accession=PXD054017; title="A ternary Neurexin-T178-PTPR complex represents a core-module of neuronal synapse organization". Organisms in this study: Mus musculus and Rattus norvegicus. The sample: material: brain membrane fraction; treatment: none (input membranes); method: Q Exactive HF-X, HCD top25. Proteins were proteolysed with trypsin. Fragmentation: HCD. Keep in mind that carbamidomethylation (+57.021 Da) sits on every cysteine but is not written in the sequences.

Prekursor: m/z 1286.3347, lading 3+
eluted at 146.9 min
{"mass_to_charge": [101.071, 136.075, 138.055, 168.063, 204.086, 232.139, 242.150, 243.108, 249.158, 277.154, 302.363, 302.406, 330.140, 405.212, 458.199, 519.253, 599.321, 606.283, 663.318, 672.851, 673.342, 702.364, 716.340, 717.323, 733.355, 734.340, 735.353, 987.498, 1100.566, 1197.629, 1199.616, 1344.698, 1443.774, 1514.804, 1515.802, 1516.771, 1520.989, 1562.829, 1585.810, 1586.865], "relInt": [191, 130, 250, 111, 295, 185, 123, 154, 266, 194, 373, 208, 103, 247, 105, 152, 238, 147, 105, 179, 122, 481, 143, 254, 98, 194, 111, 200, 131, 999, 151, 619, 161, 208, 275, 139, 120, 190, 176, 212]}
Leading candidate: YIQNSQPNLNNLTAVGCSLALAAVFPLGLDGYHIGR, 90%
Precursor error: +2.4 ppm; Bond coverage: 13 of 35; Residues the ladder does not order: Y1-I2, P7-A22, G28-D30, G31-I34, G35-R36
Fragment annotation:
immonium Q	101.071
immonium Y	136.075
y_2	232.139
int(IQ)	242.150
int(QN)	243.108
a_2	249.158
b_2	277.154
int(QNS)	330.140
b_3	405.212
int(QNSQ)	458.199
b_4	519.253
y_11^2	599.321
b_5	606.283
y_12^2	672.851
y_12^2 isotope	673.342
y_6	702.364
b_6-H2O	716.340
b_6-NH3	717.323
b_6	734.340
b_6 isotope	735.353
y_9	987.498
y_10	1100.566
y_11	1197.629
y_12	1344.698
y_13	1443.774
y_14	1514.804
y_14 isotope	1515.802